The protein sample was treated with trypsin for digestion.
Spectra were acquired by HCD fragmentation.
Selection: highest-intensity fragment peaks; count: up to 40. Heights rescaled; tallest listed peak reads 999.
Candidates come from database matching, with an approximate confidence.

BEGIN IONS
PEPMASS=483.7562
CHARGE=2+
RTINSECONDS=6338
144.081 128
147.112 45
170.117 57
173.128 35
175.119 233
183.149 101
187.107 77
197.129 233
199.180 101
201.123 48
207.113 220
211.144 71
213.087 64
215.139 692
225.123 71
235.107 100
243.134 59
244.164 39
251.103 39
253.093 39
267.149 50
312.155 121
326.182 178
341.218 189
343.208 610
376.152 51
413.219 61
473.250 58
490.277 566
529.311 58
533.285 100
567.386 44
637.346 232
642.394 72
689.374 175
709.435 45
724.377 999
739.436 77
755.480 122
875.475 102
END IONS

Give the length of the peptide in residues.
It contains 8 residues.

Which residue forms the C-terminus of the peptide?
R (arginine).

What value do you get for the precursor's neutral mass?
965.498 Da, which is the difference m/z − 1.00728 multiplied by 2.

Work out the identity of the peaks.
724.377 y(6), 215.139 a(2), 343.208 y(3), 490.277 y(4), 175.119 y(1), 637.346 y(5), 207.113 int(SF-CO), 326.182 y(3)-NH3, 312.155 b(3)-H2O, 235.107 int(SF), 225.123 b(2)-H2O, 243.134 b(2), 473.250 y(4)-NH3, 201.123 int(IS), 173.128 int(IS-CO)

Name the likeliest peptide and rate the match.
EISFFPAR (very strong)

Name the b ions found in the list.
b2.

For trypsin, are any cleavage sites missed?
No, none.

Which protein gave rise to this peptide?
Aconitate hydratase (B9G79_03475, A0A1Z3N5E4, Bdellovibrio bacteriovorus), residues 77 to 84 (other genes whose proteins hold it: 3).